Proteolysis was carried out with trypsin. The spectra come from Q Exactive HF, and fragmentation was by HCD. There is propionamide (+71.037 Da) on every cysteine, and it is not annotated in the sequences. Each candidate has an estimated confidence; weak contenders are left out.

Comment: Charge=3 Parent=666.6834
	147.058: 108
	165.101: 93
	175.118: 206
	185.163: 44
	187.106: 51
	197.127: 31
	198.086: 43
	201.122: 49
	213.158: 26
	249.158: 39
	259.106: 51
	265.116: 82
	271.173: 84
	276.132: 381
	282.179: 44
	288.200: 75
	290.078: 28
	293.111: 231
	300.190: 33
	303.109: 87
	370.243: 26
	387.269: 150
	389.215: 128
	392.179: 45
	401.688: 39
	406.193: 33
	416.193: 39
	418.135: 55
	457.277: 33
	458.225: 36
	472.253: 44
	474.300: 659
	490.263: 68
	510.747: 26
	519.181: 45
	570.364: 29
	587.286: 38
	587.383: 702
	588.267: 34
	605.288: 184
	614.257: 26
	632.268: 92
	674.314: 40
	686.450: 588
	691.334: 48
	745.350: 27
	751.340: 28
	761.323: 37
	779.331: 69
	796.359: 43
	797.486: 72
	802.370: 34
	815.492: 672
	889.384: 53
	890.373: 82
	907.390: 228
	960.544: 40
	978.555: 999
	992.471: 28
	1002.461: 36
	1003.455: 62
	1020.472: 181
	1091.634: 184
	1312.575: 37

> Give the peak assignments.
* 175.118 = y1
* 288.200 = y2
* 387.269 = y3
* 474.300 = y4
* 587.383 = y5
* 686.450 = y6
* 815.492 = y7
* 978.555 = y8
* 1091.634 = y9
* 276.132 = b2
* 389.215 = b3
* 490.263 = b4
* 605.288 = b5
* 779.331 = b6
* 907.390 = b7
* 1020.472 = b8
* 1312.575 = b10
* 271.173 = y2-NH3
* 370.243 = y3-NH3
* 457.277 = y4-NH3
* 797.486 = y7-H2O
* 960.544 = y8-H2O
* 259.106 = b2-NH3
* 472.253 = b4-H2O
* 588.267 = b5-NH3
* 761.323 = b6-H2O
* 889.384 = b7-H2O
* 1002.461 = b8-H2O
* 1003.455 = b8-NH3
* 751.340 = a6
* 185.163 = VL-CO internal
* 187.106 = SV internal
* 201.122 = LS internal
* 213.158 = VL internal
* 265.116 = YE-CO internal
* 282.179 = VLS-H2O internal
* 290.078 = DC internal
* 293.111 = YE internal
* 300.190 = VLS internal
* 303.109 = CQ internal
* 392.179 = YEV internal
* 406.193 = IYE internal
* 416.193 = CQI internal
* 418.135 = DCQ internal
* 519.181 = TDCQ internal

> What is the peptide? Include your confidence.
FQLTDCQIYEVLSVIR
Probability: 99%

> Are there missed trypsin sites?
Zero missed sites.

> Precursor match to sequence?
With a calculated m/z of 666.6837, the error comes to -0.4 ppm.

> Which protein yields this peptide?
Dihydropyrimidinase-related protein 2 (DPYSL2, Q16555), residues 174 to 189.

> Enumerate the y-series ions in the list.
y1, y2, y3, y4, y5, y6, y7, y8 and y9.